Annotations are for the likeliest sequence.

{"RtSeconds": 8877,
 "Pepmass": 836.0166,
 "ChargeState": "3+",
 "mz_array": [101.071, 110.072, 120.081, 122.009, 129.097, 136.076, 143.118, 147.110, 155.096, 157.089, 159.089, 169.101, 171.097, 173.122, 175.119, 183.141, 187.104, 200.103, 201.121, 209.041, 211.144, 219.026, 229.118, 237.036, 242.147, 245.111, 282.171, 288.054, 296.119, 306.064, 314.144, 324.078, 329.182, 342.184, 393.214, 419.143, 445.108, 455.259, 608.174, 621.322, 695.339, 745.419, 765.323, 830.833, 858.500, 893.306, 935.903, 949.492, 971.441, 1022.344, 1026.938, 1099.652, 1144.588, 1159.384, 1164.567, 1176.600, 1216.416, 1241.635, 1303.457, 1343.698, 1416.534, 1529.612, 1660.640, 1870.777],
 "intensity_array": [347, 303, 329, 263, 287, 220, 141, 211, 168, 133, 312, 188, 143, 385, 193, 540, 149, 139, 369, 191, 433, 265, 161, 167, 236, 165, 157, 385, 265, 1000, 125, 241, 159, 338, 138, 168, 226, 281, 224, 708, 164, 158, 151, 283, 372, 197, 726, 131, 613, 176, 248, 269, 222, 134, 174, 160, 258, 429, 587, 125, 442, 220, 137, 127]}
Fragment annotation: 935.903 -> y16²⁺ | 971.441 -> y17²⁺ | 1303.457 -> y11 | 1416.534 -> y12 | 101.071 -> immonium Q | 342.184 -> int. PIM | 110.072 -> immonium H | 830.833 -> y14²⁺ | 219.026 -> b2-H2O | 122.009 -> a1 | 1216.416 -> y10 | 1026.938 -> y18-NH3²⁺ | 445.108 -> y3 | 608.174 -> y4 | 136.076 -> immonium Y | 1529.612 -> y13 | 893.306 -> y7 | 209.041 -> a2 | 1022.344 -> y8 | 419.143 -> b4-H2O | 237.036 -> b2 | 329.182 -> int. SLQ | 765.323 -> y13²⁺ | 1660.640 -> y14 | 1159.384 -> y9 | 1870.777 -> y16
Best match: C(mmts)SSLQAPIMLLSGHEGEVYC(mmts)C(mmts)K
Certainty: 99%
Close rivals: nothing close
Modifications: methylthio (MMTS) blocking on C1, methylthio (MMTS) blocking on C20 and methylthio (MMTS) blocking on C21
Formula: C103H168N26O32S7
Calculated mass: 2505.0363 Da
Matched intensity: 41%
Cleavages seen: 13 of 21
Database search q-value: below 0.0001
Neutral mass: 2505.028 Da
Order not shown by the fragments: C1-S2, S3-Q5, P7-I8, G16-V18, C20-K22

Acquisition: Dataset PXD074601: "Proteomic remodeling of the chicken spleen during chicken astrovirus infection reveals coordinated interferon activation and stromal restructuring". The sample originates from Gallus gallus. Experimental condition: strain: specific-pathogen-free White Leghorn; material: spleen; time: 4 days post-infection. The proteins had been digested by trypsin. Instrument of acquisition: Q Exactive.